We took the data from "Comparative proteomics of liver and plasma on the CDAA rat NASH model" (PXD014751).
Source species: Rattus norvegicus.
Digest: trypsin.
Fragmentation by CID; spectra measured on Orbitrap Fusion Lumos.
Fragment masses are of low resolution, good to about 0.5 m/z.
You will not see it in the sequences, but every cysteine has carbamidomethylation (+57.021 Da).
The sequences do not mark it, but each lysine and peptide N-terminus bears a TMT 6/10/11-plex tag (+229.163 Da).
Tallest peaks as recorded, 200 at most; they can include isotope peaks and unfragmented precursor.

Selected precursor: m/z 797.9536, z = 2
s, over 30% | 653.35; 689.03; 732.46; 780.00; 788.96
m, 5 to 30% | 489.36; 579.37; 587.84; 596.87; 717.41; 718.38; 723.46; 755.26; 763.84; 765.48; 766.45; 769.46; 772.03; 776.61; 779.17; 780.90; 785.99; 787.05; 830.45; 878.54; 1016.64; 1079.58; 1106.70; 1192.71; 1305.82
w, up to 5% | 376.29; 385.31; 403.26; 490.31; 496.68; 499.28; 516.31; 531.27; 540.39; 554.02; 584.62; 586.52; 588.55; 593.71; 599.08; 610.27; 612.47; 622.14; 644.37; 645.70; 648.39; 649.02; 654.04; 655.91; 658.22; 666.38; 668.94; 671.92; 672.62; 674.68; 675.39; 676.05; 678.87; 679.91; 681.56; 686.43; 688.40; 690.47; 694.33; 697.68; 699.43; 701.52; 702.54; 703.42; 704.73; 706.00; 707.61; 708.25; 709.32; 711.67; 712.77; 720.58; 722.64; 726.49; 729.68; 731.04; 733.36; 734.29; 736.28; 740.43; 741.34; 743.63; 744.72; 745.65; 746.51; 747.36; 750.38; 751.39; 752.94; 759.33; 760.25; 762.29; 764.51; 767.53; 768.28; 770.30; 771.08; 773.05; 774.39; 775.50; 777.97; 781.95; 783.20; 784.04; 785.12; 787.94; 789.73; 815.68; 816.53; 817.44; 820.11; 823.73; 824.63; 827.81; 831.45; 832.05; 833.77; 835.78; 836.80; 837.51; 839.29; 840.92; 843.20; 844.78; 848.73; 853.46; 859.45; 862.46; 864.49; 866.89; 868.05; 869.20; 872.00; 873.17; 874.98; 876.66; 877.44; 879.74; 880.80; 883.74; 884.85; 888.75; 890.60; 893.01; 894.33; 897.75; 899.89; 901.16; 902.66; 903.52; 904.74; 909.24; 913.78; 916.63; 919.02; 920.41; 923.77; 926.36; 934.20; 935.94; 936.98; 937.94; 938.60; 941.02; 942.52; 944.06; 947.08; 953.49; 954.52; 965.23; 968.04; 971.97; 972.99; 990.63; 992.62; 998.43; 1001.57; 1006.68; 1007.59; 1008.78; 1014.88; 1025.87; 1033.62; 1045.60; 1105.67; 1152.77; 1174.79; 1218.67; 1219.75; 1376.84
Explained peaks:
403.26,y4+
717.41,y8+
830.45,y9+
1016.64,y10+
579.37,b3+
765.48,b4+
878.54,b5+
992.62,b7+
1079.58,b8+
1192.71,b9+
1305.82,b10+
699.43,y8-H2O+
788.96,p-H2O++
718.38,y8+ iso1
766.45,b4+ iso1
831.45,y9+ iso1
879.74,b5+ iso1
Candidates, best first:
- YSVWIGGSILASL, 90%
Modified residues: only the fixed ones
Elemental formula: C73[13C]4H120N15[15N]O20
Backbone bonds with an ion: 7 of 12
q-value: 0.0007
Neutral mass: 1593.893 Da
Cleavage: one end was not made by the enzyme
Order not fixed by the main ion series: Y1-V3, A11-L13